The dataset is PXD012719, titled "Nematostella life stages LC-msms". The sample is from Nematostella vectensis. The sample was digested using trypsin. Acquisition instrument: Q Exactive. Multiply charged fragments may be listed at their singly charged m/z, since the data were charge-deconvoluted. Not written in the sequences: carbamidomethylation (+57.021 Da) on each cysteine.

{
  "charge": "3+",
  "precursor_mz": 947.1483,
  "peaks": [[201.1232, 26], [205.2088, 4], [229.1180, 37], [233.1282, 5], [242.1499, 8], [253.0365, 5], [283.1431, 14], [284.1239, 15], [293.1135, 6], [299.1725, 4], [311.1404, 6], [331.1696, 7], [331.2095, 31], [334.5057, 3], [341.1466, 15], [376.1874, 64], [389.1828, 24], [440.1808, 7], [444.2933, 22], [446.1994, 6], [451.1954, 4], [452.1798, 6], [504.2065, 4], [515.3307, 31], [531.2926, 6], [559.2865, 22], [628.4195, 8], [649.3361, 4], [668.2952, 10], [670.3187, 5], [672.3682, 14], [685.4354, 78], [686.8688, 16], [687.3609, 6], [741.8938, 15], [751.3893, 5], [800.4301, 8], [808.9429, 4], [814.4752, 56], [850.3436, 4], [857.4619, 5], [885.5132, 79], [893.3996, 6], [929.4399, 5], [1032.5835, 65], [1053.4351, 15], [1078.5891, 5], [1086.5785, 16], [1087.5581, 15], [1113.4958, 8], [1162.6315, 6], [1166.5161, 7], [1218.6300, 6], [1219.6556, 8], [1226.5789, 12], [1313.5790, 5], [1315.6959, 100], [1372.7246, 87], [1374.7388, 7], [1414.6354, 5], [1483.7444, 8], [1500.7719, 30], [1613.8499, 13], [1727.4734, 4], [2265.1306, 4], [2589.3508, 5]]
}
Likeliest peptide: DLFYEPYQGLIQGPGEFAEGLALGVR [0.99]
Formula: C132H195N31O39
Theoretical neutral mass: 2838.4228 Da
Bonds covered: 17 of 25
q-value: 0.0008
Protein: Tudor domain-containing protein (NEMVEDRAFT_v1g246510, A7SP53)
Location: 3299-3324
Protein's organism: Nematostella vectensis
What each peak is:
mz,ion
201.1232,a2
229.1180,b2
242.1499,int. IQ
283.1431,int. QGP
284.1239,int. PGE
293.1135,int. YE
299.1725,int. QGL
311.1404,int. FY
331.2095,y3
341.1466,int. GPGE
376.1874,b3
389.1828,int. PYQ
440.1808,int. FYE
444.2933,y4
515.3307,y5
559.2865,int. PYQGL
628.4195,y6
649.3361,y13-H2O++
668.2952,b5
672.3682,int. PYQGLI
685.4354,y7
686.8688,y14++
741.8938,y15-H2O++
814.4752,y8
885.5132,y9
1032.5835,y10
1086.5785,y21++
1113.4958,b9
1218.6300,y12
1226.5789,b10
1315.6959,y13
1372.7246,y14
1483.7444,y15-NH3
1500.7719,y15
1613.8499,y16